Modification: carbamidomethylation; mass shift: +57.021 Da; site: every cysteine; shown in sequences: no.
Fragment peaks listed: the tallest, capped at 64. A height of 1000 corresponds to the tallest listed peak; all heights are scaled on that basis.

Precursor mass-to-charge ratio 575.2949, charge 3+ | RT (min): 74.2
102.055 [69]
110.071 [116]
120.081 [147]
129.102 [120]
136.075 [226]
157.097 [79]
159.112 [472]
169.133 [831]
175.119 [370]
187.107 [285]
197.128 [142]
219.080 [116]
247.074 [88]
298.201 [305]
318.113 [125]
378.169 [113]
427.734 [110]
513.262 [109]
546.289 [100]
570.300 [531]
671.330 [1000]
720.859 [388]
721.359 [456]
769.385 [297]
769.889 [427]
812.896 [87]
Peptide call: VSPVSDGLDRYFAAAR
P(correct): 0.90
Molecular formula: C76H118N22O24
Calculated mass: 1722.8689 Da
Error: -3.5 ppm
Bonds covered: 7 of 15
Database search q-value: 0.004
Neutral mass: 1722.863 Da
Residues the ladder does not order: S5-D6, G7-D9, R10-A15
Fragment assignments: 671.330 y12 2+, 169.133 int(PV-CO), 570.300 y10 2+, 159.112 a2, 721.359 y13 2+ 13C, 769.889 y14 2+ 13C, 720.859 y13 2+, 175.119 y1, 769.385 y14 2+, 187.107 b2, 136.075 imm Y, 120.081 imm F, 197.128 int(PV), 427.734 y7 2+, 513.262 y14 3+, 812.896 y15 2+

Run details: Sample conditions: organism: Mycobacterium smegmatis; material: cell lysate immunoprecipitate; treatment: anti-FLAG pull-down; time: 12 h growth. Proteolytic enzyme: trypsin. MS2 spectra: HCD, acquired on orbitrap.